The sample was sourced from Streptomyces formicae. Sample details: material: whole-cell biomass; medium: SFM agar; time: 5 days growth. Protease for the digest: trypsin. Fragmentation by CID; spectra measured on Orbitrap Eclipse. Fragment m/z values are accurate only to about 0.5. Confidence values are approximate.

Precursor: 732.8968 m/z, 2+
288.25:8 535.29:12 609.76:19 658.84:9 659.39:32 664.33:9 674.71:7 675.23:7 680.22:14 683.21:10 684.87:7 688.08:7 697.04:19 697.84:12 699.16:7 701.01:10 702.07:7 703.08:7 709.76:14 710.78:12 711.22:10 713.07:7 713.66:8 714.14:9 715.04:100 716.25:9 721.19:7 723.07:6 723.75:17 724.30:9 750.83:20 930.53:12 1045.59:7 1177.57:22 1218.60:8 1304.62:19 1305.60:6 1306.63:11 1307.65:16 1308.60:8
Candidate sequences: {"[TMTpro]-DDEVTALEIR": "confident, 99%"}
PTMs: a TMTpro tag on the N-terminus
Calculated mass: 1463.7792 Da
Error: -0.1 ppm
Share of listed intensity explained: 16%
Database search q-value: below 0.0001
From protein: Signal transduction histidine-protein kinase/phosphatase MprB (KY5_5427, A0A291QG71)
Position in protein: 405-414
Order taken from the database: V4-E8, I9-R10
Peak annotations: y(2) = 288.25, b(2) = 535.29, b(3) = 664.33, prec-H2O 2+ = 723.75, y(8) = 930.53, y(9) = 1045.59, b(8) = 1177.57